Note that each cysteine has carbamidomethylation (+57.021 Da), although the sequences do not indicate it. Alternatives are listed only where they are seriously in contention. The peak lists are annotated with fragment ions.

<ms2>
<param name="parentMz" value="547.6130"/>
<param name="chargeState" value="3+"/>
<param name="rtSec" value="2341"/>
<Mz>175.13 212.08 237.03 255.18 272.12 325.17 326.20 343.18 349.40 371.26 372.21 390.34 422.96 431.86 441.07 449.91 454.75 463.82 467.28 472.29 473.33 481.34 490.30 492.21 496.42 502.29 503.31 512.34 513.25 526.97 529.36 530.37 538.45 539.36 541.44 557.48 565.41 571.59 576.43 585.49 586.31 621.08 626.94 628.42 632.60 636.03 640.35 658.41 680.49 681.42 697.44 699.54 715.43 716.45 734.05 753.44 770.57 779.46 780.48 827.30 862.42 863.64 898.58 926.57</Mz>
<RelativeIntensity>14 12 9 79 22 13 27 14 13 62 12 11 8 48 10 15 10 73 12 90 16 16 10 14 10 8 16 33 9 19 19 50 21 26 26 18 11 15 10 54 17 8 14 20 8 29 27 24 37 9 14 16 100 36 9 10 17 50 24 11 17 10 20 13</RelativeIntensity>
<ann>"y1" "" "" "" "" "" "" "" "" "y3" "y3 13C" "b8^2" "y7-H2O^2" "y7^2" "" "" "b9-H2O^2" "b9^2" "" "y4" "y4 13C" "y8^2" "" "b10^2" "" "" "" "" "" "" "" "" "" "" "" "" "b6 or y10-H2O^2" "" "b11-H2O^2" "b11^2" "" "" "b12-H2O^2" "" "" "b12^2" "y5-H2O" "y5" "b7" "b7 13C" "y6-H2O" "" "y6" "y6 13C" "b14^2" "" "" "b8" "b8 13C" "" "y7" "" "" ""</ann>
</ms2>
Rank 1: VHVTGADVM[Oxidation]GWTPVR (99%)
Mods: oxidation on M9; Monoisotopic mass: 1639.8141 Da; Explained intensity: 56%; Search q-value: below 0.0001; Organism: Cutibacterium granulosum; Neutral mass: 1639.817 Da; Residues whose order the peaks leave open: V1-D7, P13-V14

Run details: The specimen is from Cutibacterium granulosum DSM 20700. Protease for the digest: trypsin. For these measurements the instrument was Orbitrap Fusion Lumos and fragmentation was done by CID. Fragments were measured at unit resolution, so match them within 0.5 m/z.